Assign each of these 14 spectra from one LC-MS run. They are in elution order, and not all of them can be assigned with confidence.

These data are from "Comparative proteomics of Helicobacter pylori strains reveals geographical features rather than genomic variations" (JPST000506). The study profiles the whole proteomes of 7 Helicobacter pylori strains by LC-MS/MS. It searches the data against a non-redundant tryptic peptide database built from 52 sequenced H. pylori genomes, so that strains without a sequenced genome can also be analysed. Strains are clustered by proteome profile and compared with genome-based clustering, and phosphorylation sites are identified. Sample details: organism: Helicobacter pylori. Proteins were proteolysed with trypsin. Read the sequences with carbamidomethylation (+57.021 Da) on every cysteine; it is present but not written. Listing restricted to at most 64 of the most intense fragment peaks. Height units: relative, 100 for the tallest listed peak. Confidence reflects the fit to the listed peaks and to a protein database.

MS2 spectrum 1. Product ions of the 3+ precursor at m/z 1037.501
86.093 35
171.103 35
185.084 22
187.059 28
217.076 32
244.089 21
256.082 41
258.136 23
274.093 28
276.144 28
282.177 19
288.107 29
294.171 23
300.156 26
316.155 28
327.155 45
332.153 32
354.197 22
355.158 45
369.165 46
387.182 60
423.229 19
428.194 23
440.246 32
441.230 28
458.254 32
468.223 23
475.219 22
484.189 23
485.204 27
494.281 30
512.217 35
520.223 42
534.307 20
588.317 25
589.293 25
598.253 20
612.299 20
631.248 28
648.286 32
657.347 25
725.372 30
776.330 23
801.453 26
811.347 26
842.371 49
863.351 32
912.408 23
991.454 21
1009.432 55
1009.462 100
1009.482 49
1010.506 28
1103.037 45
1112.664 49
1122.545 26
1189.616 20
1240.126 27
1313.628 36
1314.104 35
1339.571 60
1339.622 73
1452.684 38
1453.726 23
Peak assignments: 300.156 [b_3], 387.182 [b_4], 428.194 [internal-GCIP], 520.223 [y_4], 631.248 [y_5-NH3], 648.286 [y_5], 811.347 [y_6], 912.408 [y_7], 991.454 [y_8-H2O], 1009.462 [y_8], 1103.037 [y_18²⁺], 1122.545 [y_9], 1339.571 [y_11], 1452.684 [y_12]
Likeliest peptide: IGESVFTTAIQICTHLGCIPTYQDEEK
Confidence: 90%
Modifications: only the fixed ones
Elemental formula: C135H212N34O46S2
Theoretical neutral mass: 3109.4736 Da

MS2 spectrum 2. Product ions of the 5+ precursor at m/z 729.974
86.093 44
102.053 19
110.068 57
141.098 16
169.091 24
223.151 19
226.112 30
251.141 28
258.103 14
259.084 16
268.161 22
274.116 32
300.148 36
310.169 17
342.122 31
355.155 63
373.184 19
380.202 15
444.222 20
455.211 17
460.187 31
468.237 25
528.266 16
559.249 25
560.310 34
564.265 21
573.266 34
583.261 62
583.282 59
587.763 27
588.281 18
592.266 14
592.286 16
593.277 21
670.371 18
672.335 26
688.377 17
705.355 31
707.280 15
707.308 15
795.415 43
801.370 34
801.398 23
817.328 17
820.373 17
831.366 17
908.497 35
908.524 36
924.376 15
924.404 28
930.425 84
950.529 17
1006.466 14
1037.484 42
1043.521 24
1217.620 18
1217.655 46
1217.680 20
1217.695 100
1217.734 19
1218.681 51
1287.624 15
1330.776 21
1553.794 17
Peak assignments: 102.053 [imm. E], 373.184 [b_3], 444.222 [b_4], 560.310 [y_4], 573.266 [b_5], 672.335 [b_6], 688.377 [y_5], 801.370 [b_7], 930.425 [b_8], 1043.521 [b_9], 1217.680 [y_10], 1330.776 [y_11]
Likeliest peptide: ICVAEVEEIVPAGELDPDEIHLPGIYVQHIYK
Confidence: 90%
Modifications: only the fixed ones
Elemental formula: C166H257N39O51S
Theoretical neutral mass: 3644.8436 Da
From protein: Succinyl-CoA:3-ketoacid coenzyme A transferase subunit A (scoA, P56006)

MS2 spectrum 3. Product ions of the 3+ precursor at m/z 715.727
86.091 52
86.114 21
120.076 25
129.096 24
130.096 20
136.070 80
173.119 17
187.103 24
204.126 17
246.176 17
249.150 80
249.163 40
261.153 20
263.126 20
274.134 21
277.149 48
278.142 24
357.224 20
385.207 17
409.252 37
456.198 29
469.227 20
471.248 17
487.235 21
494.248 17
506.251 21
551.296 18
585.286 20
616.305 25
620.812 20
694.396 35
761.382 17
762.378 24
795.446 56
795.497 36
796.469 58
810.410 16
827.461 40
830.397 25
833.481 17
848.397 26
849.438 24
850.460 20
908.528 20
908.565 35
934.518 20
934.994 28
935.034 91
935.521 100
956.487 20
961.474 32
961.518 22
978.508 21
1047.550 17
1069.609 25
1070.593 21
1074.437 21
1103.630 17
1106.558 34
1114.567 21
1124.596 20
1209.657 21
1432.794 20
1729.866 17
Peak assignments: 246.176 [y_2], 277.149 [b_2], 694.396 [y_6], 762.378 [b_6-H2O], 795.446 [y_7], 908.528 [y_8], 934.994 [y_16²⁺]
Likeliest peptide: YLPSRYWASILTTALYVK
Confidence: 60%

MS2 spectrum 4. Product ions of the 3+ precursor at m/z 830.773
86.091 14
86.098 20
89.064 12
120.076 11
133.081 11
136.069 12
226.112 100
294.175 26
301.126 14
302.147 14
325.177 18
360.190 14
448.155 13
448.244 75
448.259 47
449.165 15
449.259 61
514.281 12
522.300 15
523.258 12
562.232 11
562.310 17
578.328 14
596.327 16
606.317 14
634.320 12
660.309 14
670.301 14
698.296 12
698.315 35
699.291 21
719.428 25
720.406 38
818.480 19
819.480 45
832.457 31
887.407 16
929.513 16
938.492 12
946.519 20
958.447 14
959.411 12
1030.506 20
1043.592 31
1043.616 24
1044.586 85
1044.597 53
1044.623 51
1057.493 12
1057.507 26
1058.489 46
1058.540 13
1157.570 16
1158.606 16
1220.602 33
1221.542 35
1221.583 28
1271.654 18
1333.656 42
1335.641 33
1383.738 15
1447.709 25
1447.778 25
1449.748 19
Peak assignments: 86.098 [imm. L/I], 301.126 [b_2], 448.259 [y_4], 514.281 [y_10-NH3²⁺], 698.315 [b_5], 719.428 [y_7], 818.480 [y_8], 929.513 [y_9-H2O], 958.447 [b_7], 1044.586 [y_10], 1057.493 [b_8], 1333.656 [b_10]
Likeliest peptide: NWM[+15.9949]IHPYVYLIPEVGTLPGFK
Confidence: 70%
Lower-ranked matches: NWM[+15.9949]IHPYVYLIPQVGTLPGFK via the M+1 peak (confidence 20%)
More than one sequence is compatible with the scan.

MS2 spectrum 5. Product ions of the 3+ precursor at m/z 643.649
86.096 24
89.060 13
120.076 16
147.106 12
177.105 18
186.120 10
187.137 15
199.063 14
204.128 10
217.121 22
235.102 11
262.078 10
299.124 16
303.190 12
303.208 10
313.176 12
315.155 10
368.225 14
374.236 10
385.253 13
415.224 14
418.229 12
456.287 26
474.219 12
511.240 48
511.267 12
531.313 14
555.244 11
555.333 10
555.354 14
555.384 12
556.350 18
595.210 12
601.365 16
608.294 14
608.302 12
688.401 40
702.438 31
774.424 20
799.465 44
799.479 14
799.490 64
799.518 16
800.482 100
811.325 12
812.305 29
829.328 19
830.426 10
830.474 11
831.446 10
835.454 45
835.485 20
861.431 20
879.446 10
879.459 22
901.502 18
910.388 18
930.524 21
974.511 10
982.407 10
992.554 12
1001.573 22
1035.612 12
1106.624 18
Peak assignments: 86.096 [imm. L/I], 368.225 [y_3-NH3], 385.253 [y_3], 456.287 [y_4], 555.354 [y_5], 595.210 [b_5], 702.438 [y_6], 799.479 [y_7], 812.305 [b_7-NH3], 829.328 [b_7], 910.388 [b_8-H2O], 930.524 [y_8], 982.407 [b_9-NH3], 1001.573 [y_9]
Likeliest peptide: NM[+15.9949]GEFFSVAMPFVAPLR
Confidence: 99%
Modifications: oxidation on M2
Elemental formula: C89H133N21O23S2
Theoretical neutral mass: 1927.9325 Da
From protein: Polyamine aminopropyltransferase (speE, A0AAE7P6F9)

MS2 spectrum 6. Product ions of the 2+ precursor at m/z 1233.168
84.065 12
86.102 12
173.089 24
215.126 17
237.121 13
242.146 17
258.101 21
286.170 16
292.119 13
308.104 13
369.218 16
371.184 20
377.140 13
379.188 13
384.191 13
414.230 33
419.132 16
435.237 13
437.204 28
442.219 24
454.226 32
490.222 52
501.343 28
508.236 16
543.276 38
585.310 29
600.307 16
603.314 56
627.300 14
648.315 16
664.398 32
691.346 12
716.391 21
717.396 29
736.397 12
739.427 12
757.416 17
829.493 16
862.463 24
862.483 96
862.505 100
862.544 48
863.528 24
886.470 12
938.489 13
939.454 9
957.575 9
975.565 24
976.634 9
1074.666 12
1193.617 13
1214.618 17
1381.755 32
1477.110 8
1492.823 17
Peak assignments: 173.089 [b_2], 414.230 [b_4], 501.343 [y_4], 543.276 [b_5], 603.314 [internal-PTYQL], 664.398 [y_5], 757.416 [b_7], 862.505 [y_7], 938.489 [b_9-H2O], 957.575 [y_8-H2O], 1074.666 [y_9], 1214.618 [b_11-NH3], 1381.755 [y_11]
Likeliest peptide: TALQELTQAQFCVIPTYQLLK
Confidence: 90%
Modifications: only the fixed ones
Elemental formula: C112H181N27O33S
Theoretical neutral mass: 2464.3036 Da
From protein: Ribonuclease 3 (rnc, P56118)

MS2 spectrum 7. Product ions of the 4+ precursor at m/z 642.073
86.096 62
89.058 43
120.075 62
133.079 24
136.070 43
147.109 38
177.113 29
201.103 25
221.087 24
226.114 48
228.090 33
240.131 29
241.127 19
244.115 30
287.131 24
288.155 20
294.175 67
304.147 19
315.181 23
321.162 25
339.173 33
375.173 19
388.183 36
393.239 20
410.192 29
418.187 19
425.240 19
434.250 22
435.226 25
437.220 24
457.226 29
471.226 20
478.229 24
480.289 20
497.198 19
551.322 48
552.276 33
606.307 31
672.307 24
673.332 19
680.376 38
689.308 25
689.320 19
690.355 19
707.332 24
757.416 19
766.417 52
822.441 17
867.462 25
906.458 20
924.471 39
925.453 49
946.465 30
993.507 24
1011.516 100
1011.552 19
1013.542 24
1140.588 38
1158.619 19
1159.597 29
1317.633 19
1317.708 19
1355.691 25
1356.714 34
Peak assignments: 86.096 [imm. L/I], 388.183 [internal-SAQT], 478.229 [b_5], 480.289 [y_4], 551.322 [y_5], 606.307 [y_12-H2O²⁺], 689.320 [b_7-H2O], 707.332 [b_7], 766.417 [y_7], 867.462 [y_8], 906.458 [y_9-H2O], 924.471 [y_9], 946.465 [b_10-H2O], 993.507 [y_10-H2O], 1011.516 [y_10], 1140.588 [y_11-H2O]
Likeliest peptide: YGVSAQTIGSVVSSAFSGTSQASVFK
Confidence: 90%
Modifications: none
Elemental formula: C113H177N29O39
Theoretical neutral mass: 2564.2758 Da

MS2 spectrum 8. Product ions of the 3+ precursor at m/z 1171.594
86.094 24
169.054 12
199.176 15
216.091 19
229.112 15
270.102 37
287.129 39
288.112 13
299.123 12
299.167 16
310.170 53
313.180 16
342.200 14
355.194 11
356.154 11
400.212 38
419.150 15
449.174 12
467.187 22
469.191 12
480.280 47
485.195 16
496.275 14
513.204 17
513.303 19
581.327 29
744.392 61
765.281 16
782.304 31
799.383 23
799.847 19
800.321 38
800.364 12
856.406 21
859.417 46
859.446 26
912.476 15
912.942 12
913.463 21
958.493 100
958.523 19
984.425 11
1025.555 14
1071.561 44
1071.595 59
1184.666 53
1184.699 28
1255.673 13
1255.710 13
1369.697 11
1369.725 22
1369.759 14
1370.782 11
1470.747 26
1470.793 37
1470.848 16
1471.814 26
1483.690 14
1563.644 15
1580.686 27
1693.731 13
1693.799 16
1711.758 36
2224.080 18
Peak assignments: 86.094 [imm. L/I], 342.200 [internal-IDI], 744.392 [y_6], 859.417 [y_7], 913.463 [y_16-NH3²⁺], 958.493 [y_8], 1071.595 [y_9], 1184.666 [y_10], 1470.747 [b_13]
Likeliest peptide: YDAILEKQGSHIDISQMGIDNLIVDEAHLFK
Confidence: 40%
Lower-ranked matches: YDALLEKQGSHIDISQMGIDNLIVDEAHLFK (confidence 15%)
Leucine and isoleucine cannot be told apart here.

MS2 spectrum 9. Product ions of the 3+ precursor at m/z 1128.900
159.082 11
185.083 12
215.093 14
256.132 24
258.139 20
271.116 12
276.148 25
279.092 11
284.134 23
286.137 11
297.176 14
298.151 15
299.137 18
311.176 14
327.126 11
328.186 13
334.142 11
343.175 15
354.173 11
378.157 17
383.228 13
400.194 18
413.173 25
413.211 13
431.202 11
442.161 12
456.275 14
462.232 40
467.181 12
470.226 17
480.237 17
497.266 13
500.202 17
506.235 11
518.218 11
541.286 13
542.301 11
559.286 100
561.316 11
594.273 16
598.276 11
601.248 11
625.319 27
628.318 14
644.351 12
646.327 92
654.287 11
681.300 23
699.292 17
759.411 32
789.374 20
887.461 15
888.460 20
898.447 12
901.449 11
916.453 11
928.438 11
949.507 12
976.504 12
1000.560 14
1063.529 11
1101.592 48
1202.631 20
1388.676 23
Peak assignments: 383.228 [internal-PTAL], 442.161 [internal-DYY], 462.232 [y_3], 541.286 [y_4-H2O], 542.301 [y_9-H2O²⁺], 559.286 [y_4], 628.318 [y_5-H2O], 646.327 [y_5], 681.300 [b_6-H2O], 699.292 [b_6], 759.411 [y_6], 887.461 [y_7], 901.449 [y_16-NH3²⁺], 1000.560 [y_8], 1063.529 [b_10-H2O], 1101.592 [y_9], 1202.631 [y_10]
Likeliest peptide: VDYYGTPTALNQVGSVMSLDATTLQISPWEK
Confidence: 45%
Lower-ranked matches: VDYYGTPTALNQVGSVMSLDATTIQISPWEK (confidence 45%)
Leucine and isoleucine cannot be told apart here.

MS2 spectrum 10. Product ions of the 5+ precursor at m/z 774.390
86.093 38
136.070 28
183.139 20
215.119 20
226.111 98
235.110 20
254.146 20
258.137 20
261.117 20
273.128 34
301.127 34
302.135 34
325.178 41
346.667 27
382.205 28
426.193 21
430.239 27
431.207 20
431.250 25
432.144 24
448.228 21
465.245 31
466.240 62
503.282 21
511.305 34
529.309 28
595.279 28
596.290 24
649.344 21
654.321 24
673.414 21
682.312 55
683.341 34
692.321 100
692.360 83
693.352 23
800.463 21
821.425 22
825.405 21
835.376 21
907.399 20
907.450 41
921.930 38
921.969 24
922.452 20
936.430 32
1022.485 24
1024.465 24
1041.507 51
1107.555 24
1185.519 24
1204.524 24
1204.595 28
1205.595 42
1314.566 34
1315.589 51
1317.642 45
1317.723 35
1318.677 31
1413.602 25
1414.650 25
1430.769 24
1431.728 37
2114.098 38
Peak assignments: 301.127 [b_2], 346.667 [y_6²⁺], 382.205 [internal-PQVG], 431.207 [internal-WMI], 448.228 [y_4-H2O], 466.240 [y_4], 529.309 [internal-PGFKV], 595.279 [y_5], 654.321 [a_5], 682.312 [b_5], 921.930 [y_16²⁺], 1024.465 [b_8-NH3], 1041.507 [b_8], 1185.519 [y_10], 1314.566 [y_11], 1317.642 [b_10], 1413.602 [y_12]
Likeliest peptide: NWMIHPYVYLIPQVGTLPGFKVEYDTNPEFSGR
Confidence: 90%
Modifications: none
Elemental formula: C182H263N43O49S
Theoretical neutral mass: 3866.9131 Da
From protein: Outer membrane beta-barrel protein HofC (hofC, A0A0T6M6C4)

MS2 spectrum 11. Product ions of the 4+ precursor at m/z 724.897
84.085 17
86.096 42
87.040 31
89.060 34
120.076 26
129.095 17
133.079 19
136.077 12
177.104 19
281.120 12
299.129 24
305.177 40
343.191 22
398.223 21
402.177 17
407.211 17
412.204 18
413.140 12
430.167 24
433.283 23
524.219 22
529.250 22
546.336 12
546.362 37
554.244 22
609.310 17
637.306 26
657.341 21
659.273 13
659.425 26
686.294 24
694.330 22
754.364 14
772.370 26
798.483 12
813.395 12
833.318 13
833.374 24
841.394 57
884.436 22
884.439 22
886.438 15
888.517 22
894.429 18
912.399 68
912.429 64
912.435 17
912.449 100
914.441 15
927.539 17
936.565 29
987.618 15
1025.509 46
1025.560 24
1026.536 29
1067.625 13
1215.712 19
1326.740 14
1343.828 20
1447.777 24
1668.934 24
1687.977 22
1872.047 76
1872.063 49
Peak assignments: 86.096 [imm. L/I], 305.177 [y_3], 433.283 [y_4], 524.219 [b_6], 546.362 [y_5], 609.310 [a_7], 637.306 [b_7], 657.341 [internal-PSNMVK], 694.330 [b_8], 813.395 [a_9], 841.394 [b_9], 884.436 [a_10], 894.429 [b_10-H2O], 912.429 [b_10], 927.539 [y_17-H2O²⁺], 987.618 [y_9], 1025.509 [b_11], 1215.712 [y_11], 1343.828 [y_12], 1687.977 [y_15], 1872.063 [y_17]
Likeliest peptide: TGGNHGIGFAIPSNMVKDIVTQLIKTGK
Confidence: 90%
Modifications: none
Elemental formula: C128H214N36O38S
Theoretical neutral mass: 2895.5640 Da

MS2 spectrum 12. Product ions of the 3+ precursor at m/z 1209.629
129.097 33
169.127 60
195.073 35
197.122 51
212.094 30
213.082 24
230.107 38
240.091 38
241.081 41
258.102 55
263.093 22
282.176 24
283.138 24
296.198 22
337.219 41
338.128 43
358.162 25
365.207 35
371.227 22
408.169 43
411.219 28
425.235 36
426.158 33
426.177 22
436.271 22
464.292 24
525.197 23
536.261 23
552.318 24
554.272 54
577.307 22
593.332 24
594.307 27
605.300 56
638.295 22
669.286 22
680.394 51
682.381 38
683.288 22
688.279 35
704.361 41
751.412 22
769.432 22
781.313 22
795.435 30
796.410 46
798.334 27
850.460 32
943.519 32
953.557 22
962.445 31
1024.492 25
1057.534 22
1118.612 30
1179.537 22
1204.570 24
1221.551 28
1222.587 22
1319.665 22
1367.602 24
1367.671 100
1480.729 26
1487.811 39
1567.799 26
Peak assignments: 241.081 [b_2-NH3], 296.198 [internal-PVV], 371.227 [y_3-H2O], 464.292 [internal-PAPVV], 552.318 [y_4], 594.307 [b_11-NH3²⁺], 605.300 [b_6-NH3], 680.394 [y_5], 682.381 [internal-PVVEEK], 704.361 [b_7-NH3], 795.435 [y_6], 962.445 [b_9-NH3], 1057.534 [y_8], 1204.570 [y_9], 1367.671 [y_10], 1480.729 [y_11], 1567.799 [y_12]
Likeliest peptide: QEPAPVVEEKPAIESGTIIASIYFDFDKYEIK
Confidence: 60%

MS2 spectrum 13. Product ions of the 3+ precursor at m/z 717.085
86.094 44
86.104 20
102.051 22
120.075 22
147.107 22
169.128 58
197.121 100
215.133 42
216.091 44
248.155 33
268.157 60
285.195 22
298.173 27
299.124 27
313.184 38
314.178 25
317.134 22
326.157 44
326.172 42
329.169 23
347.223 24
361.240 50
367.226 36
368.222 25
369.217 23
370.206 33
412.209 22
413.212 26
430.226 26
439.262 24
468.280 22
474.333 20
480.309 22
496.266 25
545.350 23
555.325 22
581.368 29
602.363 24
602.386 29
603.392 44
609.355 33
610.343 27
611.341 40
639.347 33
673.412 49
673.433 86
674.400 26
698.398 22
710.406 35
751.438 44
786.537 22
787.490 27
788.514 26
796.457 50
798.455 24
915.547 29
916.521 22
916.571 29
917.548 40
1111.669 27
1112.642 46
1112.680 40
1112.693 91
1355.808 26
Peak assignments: 86.094 [imm. L/I], 361.240 [y_3], 430.226 [b_5], 474.333 [y_4], 602.386 [y_6], 673.433 [y_7], 796.457 [b_9], 915.547 [y_9], 1111.669 [y_11]
Likeliest peptide: SGAITPVAVLEPVEIAGAIITK
Confidence: 90%
Modifications: none
Elemental formula: C98H169N23O30
Theoretical neutral mass: 2148.2406 Da
From protein: DNA ligase (ligA, A0AAE7APH1)

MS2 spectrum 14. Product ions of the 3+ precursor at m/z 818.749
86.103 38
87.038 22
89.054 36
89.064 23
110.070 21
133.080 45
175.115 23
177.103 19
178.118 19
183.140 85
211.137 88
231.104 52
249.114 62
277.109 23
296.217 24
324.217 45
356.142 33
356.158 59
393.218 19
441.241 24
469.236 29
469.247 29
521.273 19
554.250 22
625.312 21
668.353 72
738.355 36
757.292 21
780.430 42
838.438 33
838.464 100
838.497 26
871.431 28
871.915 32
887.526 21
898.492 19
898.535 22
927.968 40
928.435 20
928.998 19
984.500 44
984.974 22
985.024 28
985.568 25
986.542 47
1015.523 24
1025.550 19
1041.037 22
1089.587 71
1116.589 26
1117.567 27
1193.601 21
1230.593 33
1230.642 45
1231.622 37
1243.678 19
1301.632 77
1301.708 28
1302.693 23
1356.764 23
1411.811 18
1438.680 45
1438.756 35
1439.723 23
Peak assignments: 110.070 [imm. H], 356.158 [b_3-H2O], 393.218 [y_3], 469.247 [b_4-H2O], 521.273 [y_4], 668.353 [y_5], 838.464 [y_7], 927.968 [y_16²⁺], 984.500 [y_17²⁺], 1041.037 [y_18²⁺], 1230.593 [y_10], 1301.632 [y_11], 1438.680 [y_12]
Likeliest peptide: EFPLILSSEHANMFGIFQAFR
Confidence: 99%
Modifications: none
Elemental formula: C115H168N28O30S
Theoretical neutral mass: 2453.2202 Da